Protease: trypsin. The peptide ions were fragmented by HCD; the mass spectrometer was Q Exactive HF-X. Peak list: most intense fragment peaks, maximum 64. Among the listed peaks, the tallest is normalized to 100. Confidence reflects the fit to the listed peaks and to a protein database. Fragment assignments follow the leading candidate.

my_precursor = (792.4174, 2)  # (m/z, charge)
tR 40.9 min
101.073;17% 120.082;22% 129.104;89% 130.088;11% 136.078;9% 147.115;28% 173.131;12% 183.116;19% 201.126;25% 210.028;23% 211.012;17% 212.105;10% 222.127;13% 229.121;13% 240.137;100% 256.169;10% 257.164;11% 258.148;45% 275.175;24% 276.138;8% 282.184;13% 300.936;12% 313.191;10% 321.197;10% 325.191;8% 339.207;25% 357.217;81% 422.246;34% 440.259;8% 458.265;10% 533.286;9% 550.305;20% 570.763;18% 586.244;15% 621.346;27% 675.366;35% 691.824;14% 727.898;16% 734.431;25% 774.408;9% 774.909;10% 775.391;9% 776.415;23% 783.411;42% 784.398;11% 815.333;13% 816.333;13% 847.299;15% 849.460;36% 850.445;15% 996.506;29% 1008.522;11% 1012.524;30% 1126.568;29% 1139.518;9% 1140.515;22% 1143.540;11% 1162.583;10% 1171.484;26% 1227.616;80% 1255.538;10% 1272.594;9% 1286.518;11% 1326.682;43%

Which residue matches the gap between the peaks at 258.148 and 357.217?
A gap of 99.069 fits valine (V), residue mass 99.068.

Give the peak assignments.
{"240.137": "b2-H2O", "129.104": "y1-H2O", "357.217": "b3", "1227.616": "y10", "258.148": "b2", "1326.682": "y11", "783.411": "precursor-H2O^2", "849.460": "y7", "422.246": "y3", "1012.524": "y8", "1126.568": "y9", "147.115": "y1", "621.346": "y5", "201.126": "int VT", "339.207": "b3-H2O", "734.431": "y6", "275.175": "y2", "120.082": "immonium F", "550.305": "y4", "183.116": "int VT-H2O", "101.073": "immonium Q", "727.898": "y12^2", "229.121": "int DL", "173.131": "int VT-CO", "130.088": "y1-NH3", "257.164": "y2-H2O", "313.191": "int LAQ", "458.265": "b4", "1162.583": "b10", "136.078": "immonium Y", "276.138": "int QF", "440.259": "b4-H2O"}

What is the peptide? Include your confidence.
EKVTNYDLAQFQK
How sure: 99%

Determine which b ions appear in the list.
b2, b3, b4 and b10.

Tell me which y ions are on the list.
y1, y2, y3, y4, y5, y6, y7, y8, y9, y10, y11 and y12.

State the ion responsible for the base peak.
m/z 240.137: b2-H2O, the first 2 residues (EK), charge 1+ after loss of water.